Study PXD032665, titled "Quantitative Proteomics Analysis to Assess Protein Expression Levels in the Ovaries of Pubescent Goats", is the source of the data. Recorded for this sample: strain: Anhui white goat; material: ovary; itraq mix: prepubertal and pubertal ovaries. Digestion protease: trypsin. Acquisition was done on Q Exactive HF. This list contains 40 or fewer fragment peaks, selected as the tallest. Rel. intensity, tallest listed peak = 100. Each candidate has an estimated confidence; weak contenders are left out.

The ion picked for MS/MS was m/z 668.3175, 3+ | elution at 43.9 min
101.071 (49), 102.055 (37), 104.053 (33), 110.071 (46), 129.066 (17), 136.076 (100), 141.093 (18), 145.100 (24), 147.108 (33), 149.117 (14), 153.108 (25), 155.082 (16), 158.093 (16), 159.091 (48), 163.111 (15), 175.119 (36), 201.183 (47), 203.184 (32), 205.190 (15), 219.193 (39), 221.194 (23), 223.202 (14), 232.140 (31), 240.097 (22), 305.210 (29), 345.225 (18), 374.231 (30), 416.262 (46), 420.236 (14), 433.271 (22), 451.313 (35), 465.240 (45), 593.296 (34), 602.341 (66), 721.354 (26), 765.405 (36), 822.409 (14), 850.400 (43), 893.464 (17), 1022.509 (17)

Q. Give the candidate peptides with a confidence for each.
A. [iTRAQ8plex]-C[Carbamidomethyl]QQEMEQYWAIGR
Match confidence: very high, 99%
Other candidates: none

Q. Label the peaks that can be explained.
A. 175.119: y1 | 232.140: y2 | 345.225: y3 | 416.262: y4 | 602.341: y5 | 765.405: y6 | 893.464: y7 | 1022.509: y8 | 465.240: b1 | 593.296: b2 | 721.354: b3 | 850.400: b4 | 158.093: y1-NH3 | 822.409: a4 | 101.071: imm. Q | 102.055: imm. E | 104.053: imm. M | 136.076: imm. Y | 159.091: imm. W

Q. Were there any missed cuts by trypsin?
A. Zero missed sites.

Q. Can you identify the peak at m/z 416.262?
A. That's y4 at m/z 416.262, in other words the last 4 residues (AIGR), charge 1+.

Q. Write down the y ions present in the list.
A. y1, y2, y3, y4, y5, y6, y7 and y8.